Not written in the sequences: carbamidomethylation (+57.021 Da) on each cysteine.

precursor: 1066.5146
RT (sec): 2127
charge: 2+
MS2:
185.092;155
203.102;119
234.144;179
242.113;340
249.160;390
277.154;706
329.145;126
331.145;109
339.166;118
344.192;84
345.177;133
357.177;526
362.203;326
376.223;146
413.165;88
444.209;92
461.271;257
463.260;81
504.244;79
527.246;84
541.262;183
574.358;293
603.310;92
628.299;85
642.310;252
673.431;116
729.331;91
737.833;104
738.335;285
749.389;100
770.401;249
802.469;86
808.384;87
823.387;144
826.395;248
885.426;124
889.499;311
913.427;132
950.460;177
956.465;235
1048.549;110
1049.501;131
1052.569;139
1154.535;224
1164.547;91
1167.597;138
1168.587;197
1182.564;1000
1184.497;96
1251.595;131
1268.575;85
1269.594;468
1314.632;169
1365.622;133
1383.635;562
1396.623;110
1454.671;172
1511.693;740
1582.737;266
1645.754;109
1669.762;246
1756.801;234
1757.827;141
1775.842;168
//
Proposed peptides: {"LYVSSAGANSPEADKPTSPGSP": 0.99}
Share of listed intensity explained: 66%
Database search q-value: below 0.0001
Protein match: DUF7907 domain-containing protein (SMACR_09233, A0A8S8ZDT7)
Protein positions: 152-173
Taxon: Sordaria macrospora
Precursor neutral mass: 2131.015 Da
Specificity: one end was not made by the enzyme
Order not shown by the fragments: L1-Y2, P11-E12, P16-T17, P19-G20, S21-P22
Peak identities:
m/z 185.092: y2-H2O
m/z 203.102: y2
m/z 242.113: y3-H2O
m/z 249.160: a2
m/z 277.154: b2
m/z 329.145: internal-SPGS
m/z 339.166: y4-H2O
m/z 345.177: internal-VSSA
m/z 357.177: y4
m/z 376.223: b3
m/z 413.165: internal-PEAD
m/z 444.209: y5
m/z 463.260: b4
m/z 527.246: y6-H2O
m/z 541.262: internal-PEADK
m/z 603.310: b6-H2O
m/z 642.310: y7
m/z 749.389: b8
m/z 770.401: y8
m/z 885.426: y9
m/z 950.460: b10
m/z 956.465: y10
m/z 1164.547: y12-H2O
m/z 1182.564: y12
m/z 1251.595: y13-H2O
m/z 1269.594: y13
m/z 1365.622: y14-H2O
m/z 1383.635: y14
m/z 1454.671: y15
m/z 1511.693: y16
m/z 1582.737: y17
m/z 1669.762: y18
m/z 1756.801: y19
m/z 1757.827: b18-H2O
m/z 1775.842: b18

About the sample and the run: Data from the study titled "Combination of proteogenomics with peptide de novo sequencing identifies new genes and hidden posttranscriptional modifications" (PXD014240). Sample organism: Sordaria macrospora. Recorded for this sample: strain: R19027 (wild type); genotype: wild type; genome: PRJNA391581; material: mycelium; time: 7 days; medium: BMM liquid medium; method: trypsin digestion, pH 8. Cleaved with trypsin.